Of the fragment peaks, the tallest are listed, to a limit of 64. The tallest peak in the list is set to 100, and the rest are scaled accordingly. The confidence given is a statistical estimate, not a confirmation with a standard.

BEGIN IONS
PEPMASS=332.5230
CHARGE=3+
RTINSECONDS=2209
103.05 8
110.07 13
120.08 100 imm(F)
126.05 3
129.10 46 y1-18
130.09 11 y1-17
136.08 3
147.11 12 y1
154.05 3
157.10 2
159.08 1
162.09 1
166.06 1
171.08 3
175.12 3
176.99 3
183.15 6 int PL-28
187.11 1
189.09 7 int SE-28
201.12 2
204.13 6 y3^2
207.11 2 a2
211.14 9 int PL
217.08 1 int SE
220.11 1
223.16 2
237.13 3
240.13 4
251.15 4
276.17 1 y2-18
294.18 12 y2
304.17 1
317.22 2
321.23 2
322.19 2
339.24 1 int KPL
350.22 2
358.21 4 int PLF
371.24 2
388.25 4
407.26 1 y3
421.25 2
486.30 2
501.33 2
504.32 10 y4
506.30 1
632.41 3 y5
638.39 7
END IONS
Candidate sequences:
1. FSEKPLFK | 99%
Modified residues: none; Calculated monoisotopic mass: 994.5488 Da; Error: -1.6 ppm; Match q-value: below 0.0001; Order not shown by the fragments: F1-E3

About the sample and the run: The sample: material: cell pellet. Digest: trypsin. Run on Q Exactive.